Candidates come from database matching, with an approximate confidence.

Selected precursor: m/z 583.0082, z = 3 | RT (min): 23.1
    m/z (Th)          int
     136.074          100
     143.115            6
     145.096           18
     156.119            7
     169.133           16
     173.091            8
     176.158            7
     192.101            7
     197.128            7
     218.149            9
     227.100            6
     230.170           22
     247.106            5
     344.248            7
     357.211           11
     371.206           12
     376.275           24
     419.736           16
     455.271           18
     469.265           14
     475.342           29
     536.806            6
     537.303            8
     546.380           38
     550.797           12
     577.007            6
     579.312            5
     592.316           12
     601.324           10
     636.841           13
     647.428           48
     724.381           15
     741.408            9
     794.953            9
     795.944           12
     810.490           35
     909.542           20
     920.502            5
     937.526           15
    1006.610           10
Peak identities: y1+ 376.275; y2+ 475.342; y3+ 546.380; y4+ 647.428; y5+ 810.490; y7+ 1006.610; b4+ 741.408; b4++ 371.206; b5++ 419.736; b6+ 937.526; b6++ 469.265; b7++ 550.797; b8++ 601.324; b9++ 636.841; b4-NH3+ 724.381; b6-NH3+ 920.502; b8-H2O++ 592.316; p-H2O+++ 577.007; int TA-CO 145.096; int PV-CO 169.133; int TA 173.091; int PV 197.128; int PE 227.100; immonium Y 136.074; tag ion 230.170
Proposed sequence: [+229.1629]-RPEEPVYTAVK[+229.1629]
Certainty: secure, 99%
PTMs: a TMT 6/10/11-plex tag on the N-terminus and a TMT 6/10/11-plex tag on K11
Matched intensity: 78%
Cleavages seen: 7 of 10
Residues the ladder does not order: R1-E4

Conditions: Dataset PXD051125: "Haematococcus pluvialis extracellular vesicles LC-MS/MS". Conditions of this sample: organism: Haematococcus pluvialis; material: extracellular vesicles from culture medium; treatment: high light (350 µmol/m2/s) and sodium acetate (45 mM) stress; extract: exosome protein extraction kit, tryptic peptides; method: TMT labelling, HPLC fractionation, LC-MS/MS. The enzyme used for digestion was trypsin.